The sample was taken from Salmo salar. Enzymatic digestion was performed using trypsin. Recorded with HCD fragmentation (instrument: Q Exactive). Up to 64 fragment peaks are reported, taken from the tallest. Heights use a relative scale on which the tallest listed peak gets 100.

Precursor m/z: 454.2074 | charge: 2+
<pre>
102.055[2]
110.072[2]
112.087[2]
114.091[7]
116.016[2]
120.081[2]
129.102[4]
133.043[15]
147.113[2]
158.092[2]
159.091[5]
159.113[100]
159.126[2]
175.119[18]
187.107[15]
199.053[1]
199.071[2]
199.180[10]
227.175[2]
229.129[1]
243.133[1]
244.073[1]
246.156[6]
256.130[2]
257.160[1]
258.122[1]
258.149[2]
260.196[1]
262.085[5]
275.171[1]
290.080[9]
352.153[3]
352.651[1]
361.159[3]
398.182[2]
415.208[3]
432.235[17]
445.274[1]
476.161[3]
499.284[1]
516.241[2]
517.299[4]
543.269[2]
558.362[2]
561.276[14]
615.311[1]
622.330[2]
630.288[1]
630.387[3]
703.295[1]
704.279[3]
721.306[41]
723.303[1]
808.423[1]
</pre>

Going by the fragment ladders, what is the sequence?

The precursor is at m/z 454.2074, its charge is 2+, and its neutral mass is 906.400 Da.

y series, C-terminal end first, starting from the mass of water plus a proton (19.018):
y1 175.119: +156.101 = R
y2 246.156: +71.037 = A
y3 432.235: +186.079 = W
y4 561.276: +129.041 = E
y5 721.306: +160.030 = C(+57.02)
Interval from the last y ion to the full peptide (MH+): 186.10 = a gap consistent with S + V

Sequence with mass gaps: [gap 186.10]C(cam)EWAR.

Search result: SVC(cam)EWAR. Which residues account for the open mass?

SV accounts for the 186.10 gap (calc. 186.100).
Its calculated mass is 906.402 Da, and the precursor gives 906.400.

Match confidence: near certain
Labelled peaks: 175.119 y1, 246.156 y2, 432.235 y3, 561.276 y4, 721.306 y5, 361.159 y5 2+, 187.107 b2, 158.092 y1-NH3, 229.129 y2-NH3, 415.208 y3-NH3, 543.269 y4-H2O, 703.295 y5-H2O, 704.279 y5-NH3, 352.153 y5-H2O 2+, 159.113 a2, 258.122 internal-WA, 262.085 internal-C(cam)E-CO, 290.080 internal-C(cam)E, 476.161 internal-C(cam)EW, 102.055 imm. E, 112.087 imm. R-NH3, 133.043 imm. C(cam), 159.091 imm. W